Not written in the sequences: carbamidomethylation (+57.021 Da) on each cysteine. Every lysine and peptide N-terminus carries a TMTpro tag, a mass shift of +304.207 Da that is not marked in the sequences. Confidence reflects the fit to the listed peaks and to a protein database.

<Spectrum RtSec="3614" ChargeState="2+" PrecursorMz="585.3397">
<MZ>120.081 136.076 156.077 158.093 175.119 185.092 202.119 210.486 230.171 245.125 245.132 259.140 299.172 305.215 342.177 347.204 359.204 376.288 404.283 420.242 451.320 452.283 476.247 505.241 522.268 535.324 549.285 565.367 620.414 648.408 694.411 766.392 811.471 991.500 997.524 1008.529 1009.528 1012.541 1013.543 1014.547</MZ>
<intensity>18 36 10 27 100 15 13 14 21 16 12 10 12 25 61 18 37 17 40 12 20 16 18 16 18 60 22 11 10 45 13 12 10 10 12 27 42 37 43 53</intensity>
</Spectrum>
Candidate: VMLYPSR
Probability correct: 99%
Formula: C47[13C]7H89N11[15N]2O13S | Monoisotopic mass: 1168.6599 Da | Share of listed intensity explained: 55% | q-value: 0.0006 | Measured neutral mass: 1168.665 Da
Peak labels:
y(1)	175.119
y(3)	359.204
y(4)	522.268
y(6)	766.392
b(1)	404.283
b(2)	535.324
b(3)	648.408
b(4)	811.471
y(1)-NH3	158.093
y(2)-NH3	245.125
y(3)-NH3	342.177
y(4)-NH3	505.241
a(1)	376.288
a(3)	620.414
int. PS	185.092
int. ML	245.132
immonium Y	136.076
intact tag	305.215

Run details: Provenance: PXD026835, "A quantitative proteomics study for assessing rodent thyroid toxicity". The sample was sourced from Rattus norvegicus. Recorded for this sample: strain: Wistar (RjHan:WI), male; material: liver; fraction: 1. Protease for the digest: trypsin. Acquisition: HCD on Q Exactive HF.